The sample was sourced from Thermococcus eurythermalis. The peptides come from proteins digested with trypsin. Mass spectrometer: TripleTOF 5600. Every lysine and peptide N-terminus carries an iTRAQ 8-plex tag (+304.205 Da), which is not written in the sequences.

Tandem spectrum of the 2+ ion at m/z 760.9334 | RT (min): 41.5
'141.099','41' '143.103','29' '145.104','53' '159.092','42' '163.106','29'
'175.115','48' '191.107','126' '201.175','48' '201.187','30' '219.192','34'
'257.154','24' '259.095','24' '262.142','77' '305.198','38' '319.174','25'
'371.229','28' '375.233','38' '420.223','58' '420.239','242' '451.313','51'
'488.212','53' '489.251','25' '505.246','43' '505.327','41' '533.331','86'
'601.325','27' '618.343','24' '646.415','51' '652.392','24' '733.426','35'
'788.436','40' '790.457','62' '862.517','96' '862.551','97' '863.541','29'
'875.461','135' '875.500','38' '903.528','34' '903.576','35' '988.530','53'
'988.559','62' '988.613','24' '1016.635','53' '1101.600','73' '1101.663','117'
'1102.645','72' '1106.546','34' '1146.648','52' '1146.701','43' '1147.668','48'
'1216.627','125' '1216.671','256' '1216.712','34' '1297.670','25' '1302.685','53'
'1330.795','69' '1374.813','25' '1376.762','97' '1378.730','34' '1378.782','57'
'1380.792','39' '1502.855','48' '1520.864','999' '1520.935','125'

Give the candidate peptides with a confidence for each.
DLLSGIIWGSR, 0.99

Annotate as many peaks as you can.
immonium W (159.092), y3 (319.174), int. LLSG (371.229), b1 (420.239), y4 (505.246), a2 (505.327), b2 (533.331), y5 (618.343), b3 (646.415), b4 (733.426), y7 (788.436), b5 (790.457), y8 (875.461), b6 (903.528), y9 (988.559), b7 (1016.635), y10 (1101.663), parent (1520.864)

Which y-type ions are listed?
y3, y4, y5, y7, y8, y9 and y10.

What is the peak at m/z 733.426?
Peak at m/z 733.426, assigned b4: the first 4 residues (DLLS), charge 1+.

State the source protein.
Peptide transporter (TEU_03195, A0A097QSI8), residues 256 to 266.